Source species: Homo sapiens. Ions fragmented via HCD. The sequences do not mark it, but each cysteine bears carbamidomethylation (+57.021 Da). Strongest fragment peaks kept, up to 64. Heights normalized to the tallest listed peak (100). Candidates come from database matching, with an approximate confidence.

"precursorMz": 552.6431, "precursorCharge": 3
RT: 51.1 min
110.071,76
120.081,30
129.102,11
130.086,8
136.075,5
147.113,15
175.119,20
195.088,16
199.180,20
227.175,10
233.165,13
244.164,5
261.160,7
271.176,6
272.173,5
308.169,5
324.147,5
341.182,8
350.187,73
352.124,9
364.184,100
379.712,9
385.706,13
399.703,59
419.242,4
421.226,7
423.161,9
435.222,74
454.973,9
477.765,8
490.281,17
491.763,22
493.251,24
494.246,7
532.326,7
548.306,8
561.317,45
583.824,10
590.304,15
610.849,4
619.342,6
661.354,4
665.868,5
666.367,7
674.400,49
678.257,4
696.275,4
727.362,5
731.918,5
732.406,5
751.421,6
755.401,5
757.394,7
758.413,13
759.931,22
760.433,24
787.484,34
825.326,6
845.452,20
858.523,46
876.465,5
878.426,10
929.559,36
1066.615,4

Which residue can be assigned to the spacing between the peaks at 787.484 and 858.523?
The distance between the peaks is 71.039, which fits the residue mass of alanine (A), 71.037.

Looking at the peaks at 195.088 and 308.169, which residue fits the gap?
Here the gap is 113.081, a match for leucine or isoleucine (L/I) with its residue mass of 113.084.

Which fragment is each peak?
immonium H (110.07); y1+ (175.12); b2+ (195.09); LL-CO internal (199.18); LL internal (227.18); y2-NH3+ (271.18); b3+ (308.17); b7++ (364.18); b8++ (399.70); y3+ (419.24); b9++ (435.22); y4+ (490.28); b10++ (491.76); b5+ (493.25); b11++ (548.31); y5+ (561.32); b12++ (583.82); b6+ (590.30); y12++ (610.85); b13++ (619.34); y13-NH3++ (666.37); y6+ (674.40); b7+ (727.36); b15-H2O++ (732.41); y15-NH3++ (751.42); y15++ (759.93); y15++ M+1 (760.43); y7+ (787.48); y8+ (858.52); y9+ (929.56); y10+ (1066.62)

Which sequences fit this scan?
HGLQGPHAALLAAMLR
Chance of being right: 99%

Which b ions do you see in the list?
b2, b3, b5, b6, b7, b8, b9, b10, b11, b12 and b13.

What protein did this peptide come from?
Polyamine deacetylase HDAC10 (HDAC10, Q969S8), residues 583 to 598.

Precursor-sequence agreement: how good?
Calc. m/z 552.6436, error -0.9 ppm.

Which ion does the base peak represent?
m/z 364.184 = b7++; the first 7 residues (HGLQGPH), charge 2+.